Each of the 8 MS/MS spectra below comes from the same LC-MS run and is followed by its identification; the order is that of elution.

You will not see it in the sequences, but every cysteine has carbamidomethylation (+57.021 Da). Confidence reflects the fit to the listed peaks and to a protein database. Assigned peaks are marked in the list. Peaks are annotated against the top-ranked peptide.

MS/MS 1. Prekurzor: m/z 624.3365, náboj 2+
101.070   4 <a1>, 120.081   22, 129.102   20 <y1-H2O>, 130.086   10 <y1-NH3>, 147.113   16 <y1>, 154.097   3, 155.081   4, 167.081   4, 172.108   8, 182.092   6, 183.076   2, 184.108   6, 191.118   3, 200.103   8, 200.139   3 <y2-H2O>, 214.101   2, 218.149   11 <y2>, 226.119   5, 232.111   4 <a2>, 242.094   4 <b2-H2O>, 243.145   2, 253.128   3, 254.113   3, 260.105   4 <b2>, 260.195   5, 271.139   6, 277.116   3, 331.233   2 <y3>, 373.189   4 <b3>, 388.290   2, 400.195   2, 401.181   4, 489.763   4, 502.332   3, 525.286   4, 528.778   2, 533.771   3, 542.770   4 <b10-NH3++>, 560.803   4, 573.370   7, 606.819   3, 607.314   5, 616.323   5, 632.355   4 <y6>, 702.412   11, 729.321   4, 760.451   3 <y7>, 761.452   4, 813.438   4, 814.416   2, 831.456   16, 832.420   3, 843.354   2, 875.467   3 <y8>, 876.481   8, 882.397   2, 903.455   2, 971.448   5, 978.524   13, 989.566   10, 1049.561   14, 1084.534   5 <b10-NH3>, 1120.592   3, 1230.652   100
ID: QMIDKEATIAK
Chance of being right: 0.99
Measured neutral mass: 1246.658 Da

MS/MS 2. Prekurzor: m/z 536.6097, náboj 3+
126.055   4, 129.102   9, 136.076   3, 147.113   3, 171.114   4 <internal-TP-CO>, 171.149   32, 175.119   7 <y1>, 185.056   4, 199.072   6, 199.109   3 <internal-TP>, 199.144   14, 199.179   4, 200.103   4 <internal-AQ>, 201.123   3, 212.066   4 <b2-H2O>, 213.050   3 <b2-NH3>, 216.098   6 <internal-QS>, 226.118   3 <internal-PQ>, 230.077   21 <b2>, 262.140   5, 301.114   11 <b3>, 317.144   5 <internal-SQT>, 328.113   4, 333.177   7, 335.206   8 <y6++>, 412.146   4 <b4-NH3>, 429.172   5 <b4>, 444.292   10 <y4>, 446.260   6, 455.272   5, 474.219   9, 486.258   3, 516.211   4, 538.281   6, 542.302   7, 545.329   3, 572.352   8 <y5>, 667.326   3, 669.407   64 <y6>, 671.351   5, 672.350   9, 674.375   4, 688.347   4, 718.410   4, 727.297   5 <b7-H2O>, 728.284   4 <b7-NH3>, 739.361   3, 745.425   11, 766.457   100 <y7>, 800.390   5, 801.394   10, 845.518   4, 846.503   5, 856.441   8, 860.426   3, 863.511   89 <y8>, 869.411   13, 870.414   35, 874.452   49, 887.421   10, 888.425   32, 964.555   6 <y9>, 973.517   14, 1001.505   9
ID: DNAQSQTPPPQGVIR
Chance of being right: 0.99
Measured neutral mass: 1606.807 Da
Likely interfering peptide: VVEAEVLGEK, charge 2, m/z 536.80; its peaks: y1 147.113, b2 199.144, y3 333.177, y4 446.260, y5 545.329, y6 674.375, y8 874.452, y9 973.517

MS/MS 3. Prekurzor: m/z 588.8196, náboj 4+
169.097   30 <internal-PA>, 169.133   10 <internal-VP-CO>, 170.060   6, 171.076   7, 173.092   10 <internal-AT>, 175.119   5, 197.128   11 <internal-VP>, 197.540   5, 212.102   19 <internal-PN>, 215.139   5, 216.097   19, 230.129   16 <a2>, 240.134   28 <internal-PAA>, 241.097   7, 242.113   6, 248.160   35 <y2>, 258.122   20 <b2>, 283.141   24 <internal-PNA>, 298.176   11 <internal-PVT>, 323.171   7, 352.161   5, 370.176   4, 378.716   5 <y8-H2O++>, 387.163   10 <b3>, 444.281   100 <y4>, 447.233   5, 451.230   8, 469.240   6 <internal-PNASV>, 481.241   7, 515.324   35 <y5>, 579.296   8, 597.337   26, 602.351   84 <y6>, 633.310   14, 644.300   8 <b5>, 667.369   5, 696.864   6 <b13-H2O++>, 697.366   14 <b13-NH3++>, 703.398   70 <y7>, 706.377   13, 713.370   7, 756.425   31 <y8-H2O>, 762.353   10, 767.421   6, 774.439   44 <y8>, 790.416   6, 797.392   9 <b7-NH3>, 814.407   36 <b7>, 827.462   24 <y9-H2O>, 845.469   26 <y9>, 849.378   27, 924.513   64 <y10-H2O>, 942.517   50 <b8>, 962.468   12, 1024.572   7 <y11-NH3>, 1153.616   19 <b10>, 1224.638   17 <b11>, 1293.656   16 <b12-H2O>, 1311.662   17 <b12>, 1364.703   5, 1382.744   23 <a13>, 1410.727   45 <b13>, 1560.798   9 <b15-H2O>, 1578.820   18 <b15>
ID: WAEKEGIKPNASVPAATSAPVTK
Chance of being right: 0.99
Measured neutral mass: 2351.249 Da

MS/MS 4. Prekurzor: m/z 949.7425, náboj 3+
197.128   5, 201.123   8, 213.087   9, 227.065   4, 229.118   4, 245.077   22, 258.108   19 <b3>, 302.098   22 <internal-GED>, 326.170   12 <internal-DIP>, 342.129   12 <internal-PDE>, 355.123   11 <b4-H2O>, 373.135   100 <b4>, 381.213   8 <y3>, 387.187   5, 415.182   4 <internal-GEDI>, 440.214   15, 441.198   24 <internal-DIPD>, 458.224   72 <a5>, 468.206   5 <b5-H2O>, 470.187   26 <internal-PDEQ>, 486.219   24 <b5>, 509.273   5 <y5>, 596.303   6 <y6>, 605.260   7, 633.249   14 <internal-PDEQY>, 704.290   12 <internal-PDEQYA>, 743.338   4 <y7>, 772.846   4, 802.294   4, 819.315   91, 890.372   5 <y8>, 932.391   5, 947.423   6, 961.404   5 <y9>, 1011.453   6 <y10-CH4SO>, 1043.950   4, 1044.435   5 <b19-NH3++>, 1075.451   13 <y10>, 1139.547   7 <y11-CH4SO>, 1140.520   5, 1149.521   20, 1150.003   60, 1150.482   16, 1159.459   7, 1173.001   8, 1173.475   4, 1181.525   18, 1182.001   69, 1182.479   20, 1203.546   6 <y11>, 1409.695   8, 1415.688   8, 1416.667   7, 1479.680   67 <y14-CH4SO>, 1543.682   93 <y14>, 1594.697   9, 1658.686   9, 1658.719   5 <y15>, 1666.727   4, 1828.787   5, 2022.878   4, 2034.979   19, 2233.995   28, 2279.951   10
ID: AGEDIPDEQYADPQDKNAM(ox)M(ox)SGASFK
Chance of being right: 0.99
Measured neutral mass: 2846.206 Da

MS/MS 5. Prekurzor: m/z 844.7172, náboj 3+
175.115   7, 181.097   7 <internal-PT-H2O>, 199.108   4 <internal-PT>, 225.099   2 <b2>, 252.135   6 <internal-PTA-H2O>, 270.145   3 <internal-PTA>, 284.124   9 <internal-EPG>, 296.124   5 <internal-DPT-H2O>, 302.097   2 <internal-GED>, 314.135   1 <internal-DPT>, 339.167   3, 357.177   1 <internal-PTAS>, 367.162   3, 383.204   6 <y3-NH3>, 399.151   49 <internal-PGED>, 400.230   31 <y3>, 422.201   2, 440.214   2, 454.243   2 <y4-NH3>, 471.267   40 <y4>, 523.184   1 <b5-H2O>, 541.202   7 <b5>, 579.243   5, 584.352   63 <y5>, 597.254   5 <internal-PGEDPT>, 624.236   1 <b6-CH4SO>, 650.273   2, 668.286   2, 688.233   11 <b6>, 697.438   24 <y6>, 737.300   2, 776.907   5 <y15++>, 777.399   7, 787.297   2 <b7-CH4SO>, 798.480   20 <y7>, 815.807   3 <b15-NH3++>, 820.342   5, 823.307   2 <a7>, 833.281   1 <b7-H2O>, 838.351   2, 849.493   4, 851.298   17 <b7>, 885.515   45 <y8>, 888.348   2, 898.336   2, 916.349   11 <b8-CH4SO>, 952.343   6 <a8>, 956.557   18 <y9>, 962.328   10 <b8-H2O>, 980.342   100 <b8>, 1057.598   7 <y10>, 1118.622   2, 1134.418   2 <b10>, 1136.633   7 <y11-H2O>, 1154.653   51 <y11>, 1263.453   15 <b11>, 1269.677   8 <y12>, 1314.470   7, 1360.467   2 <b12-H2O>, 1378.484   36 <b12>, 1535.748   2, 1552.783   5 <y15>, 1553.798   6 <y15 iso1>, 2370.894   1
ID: HSNSDM(ox)YEPGEDPTASTIIAPQR
Chance of being right: 0.99
Measured neutral mass: 2531.130 Da

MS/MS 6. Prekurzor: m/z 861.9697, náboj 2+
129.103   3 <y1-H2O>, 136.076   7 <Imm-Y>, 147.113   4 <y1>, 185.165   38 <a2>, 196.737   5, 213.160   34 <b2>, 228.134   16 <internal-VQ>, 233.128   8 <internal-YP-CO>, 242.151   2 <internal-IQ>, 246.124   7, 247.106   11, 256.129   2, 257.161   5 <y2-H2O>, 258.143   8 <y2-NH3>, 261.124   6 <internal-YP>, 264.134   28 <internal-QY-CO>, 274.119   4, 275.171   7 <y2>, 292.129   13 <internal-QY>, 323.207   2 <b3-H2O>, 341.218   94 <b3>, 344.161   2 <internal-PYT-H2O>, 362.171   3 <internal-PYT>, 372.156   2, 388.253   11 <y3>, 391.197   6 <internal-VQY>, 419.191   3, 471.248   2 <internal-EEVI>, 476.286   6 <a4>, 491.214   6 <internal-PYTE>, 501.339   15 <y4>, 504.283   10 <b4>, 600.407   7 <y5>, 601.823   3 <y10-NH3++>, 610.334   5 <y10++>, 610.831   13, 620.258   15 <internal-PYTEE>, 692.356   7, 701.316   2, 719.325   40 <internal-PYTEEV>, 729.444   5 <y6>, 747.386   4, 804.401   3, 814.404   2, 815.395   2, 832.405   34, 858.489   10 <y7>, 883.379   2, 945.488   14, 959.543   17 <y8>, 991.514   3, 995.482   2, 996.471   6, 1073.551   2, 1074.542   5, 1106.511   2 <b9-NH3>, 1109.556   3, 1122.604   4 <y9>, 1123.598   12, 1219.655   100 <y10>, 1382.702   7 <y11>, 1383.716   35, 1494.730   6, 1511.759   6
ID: IVQYPYTEEVIIQK
Chance of being right: 0.99
Measured neutral mass: 1721.925 Da

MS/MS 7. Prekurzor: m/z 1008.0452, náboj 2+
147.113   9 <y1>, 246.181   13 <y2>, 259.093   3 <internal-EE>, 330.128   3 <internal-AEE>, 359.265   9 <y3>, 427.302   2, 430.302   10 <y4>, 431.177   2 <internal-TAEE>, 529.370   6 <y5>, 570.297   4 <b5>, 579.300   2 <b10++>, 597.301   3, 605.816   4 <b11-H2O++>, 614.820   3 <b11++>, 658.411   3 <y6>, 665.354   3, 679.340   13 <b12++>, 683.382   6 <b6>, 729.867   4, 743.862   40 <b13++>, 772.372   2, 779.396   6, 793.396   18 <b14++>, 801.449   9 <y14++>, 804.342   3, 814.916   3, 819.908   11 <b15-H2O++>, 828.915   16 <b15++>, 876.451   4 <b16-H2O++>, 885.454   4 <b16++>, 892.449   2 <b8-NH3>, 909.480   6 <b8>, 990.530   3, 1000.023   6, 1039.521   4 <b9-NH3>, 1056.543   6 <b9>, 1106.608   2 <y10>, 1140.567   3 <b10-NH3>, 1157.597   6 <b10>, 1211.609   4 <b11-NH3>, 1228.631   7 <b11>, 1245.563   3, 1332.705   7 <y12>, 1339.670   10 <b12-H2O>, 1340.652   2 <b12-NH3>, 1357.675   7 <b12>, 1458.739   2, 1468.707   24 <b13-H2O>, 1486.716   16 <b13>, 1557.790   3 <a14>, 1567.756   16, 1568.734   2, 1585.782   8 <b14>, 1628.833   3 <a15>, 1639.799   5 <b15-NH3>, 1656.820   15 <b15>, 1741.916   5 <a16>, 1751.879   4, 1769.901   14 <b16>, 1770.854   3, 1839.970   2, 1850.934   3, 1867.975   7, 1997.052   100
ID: QLGDRLPEFTAEEVALVK
Chance of being right: 0.99
Measured neutral mass: 2014.076 Da

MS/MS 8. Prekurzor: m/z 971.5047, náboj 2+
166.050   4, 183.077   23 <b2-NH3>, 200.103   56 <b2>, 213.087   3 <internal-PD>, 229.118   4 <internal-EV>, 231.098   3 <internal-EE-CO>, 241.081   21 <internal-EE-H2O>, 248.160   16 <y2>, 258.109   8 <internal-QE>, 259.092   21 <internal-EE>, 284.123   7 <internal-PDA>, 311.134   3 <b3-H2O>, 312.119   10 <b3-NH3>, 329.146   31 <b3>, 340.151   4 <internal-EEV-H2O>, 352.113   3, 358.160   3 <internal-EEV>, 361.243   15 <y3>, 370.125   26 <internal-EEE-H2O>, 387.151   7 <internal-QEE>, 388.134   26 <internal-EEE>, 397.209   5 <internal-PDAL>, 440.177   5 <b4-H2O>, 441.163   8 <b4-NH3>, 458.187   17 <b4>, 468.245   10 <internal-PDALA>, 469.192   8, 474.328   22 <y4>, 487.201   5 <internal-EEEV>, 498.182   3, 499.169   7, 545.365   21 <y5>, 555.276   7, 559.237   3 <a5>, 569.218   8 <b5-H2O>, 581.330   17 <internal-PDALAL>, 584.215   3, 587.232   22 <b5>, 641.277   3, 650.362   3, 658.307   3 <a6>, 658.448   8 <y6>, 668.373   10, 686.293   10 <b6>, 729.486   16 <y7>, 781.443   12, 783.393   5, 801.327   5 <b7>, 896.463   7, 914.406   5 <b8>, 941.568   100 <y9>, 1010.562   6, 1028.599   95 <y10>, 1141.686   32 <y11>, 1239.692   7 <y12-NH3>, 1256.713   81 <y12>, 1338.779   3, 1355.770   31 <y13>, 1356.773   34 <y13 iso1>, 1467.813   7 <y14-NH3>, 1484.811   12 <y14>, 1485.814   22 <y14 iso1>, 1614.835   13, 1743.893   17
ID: AQEEEVDLSPDALALLTK
Chance of being right: 0.99
Measured neutral mass: 1940.995 Da

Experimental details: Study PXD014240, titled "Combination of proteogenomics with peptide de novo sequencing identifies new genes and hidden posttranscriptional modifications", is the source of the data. Sample origin: Sordaria macrospora. Conditions of this sample: strain: R19027 (wild type); genotype: wild type; genome: PRJNA391581; material: mycelium; time: 7 days; medium: BMM liquid medium; method: trypsin digestion, pH 8. Proteins were cut into peptides with trypsin.